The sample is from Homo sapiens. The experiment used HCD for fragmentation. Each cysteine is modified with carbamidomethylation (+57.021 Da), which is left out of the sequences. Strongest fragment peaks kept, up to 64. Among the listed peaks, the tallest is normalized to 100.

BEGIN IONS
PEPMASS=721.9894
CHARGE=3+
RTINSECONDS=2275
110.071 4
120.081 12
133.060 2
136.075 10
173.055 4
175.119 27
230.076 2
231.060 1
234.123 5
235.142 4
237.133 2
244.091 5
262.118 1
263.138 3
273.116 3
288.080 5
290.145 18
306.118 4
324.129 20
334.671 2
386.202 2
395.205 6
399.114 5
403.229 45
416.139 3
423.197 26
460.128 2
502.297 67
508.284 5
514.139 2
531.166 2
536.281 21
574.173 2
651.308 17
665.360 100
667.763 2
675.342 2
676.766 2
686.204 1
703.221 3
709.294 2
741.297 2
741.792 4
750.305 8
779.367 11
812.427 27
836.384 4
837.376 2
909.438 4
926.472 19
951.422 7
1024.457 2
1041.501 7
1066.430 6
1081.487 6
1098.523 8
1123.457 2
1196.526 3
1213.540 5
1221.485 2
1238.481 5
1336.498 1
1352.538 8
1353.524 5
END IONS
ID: GEHVIDQGDDGDNFYVIDR (secure)
PTMs: none | Elemental formula: C92H134N26O35 | Matched intensity: 93% | Backbone bonds with an ion: 16 of 18 | Order taken from the database: G1-H3
Fragment assignments: 110.071: imm H, 120.081: imm F, 136.075: imm Y, 173.055: internal GD, 175.119: y1, 230.076: internal DN, 231.060: internal DD, 234.123: internal NF-CO, 235.142: internal YV-CO, 237.133: internal HV, 244.091: internal DQ, 262.118: internal NF, 263.138: internal YV, 273.116: y2-NH3, 288.080: internal GDD, 290.145: y2, 306.118: b3-H2O, 324.129: b3, 386.202: y3-NH3, 395.205: a4, 403.229: y3, 416.139: internal DQGD, 423.197: b4, 502.297: y4, 508.284: a5, 536.281: b5, 651.308: b6, 665.360: y5, 667.763: b13-H2O^2+, 676.766: b13^2+, 741.297: b14-H2O^2+, 741.792: b14-NH3^2+, 750.305: b14^2+, 779.367: b7, 812.427: y6, 836.384: b8, 909.438: y7-NH3, 926.472: y7, 951.422: b9, 1041.501: y8, 1081.487: y9-NH3, 1098.523: y9, 1123.457: b11, 1196.526: y10-NH3, 1213.540: y10, 1238.481: b12, 1352.538: b13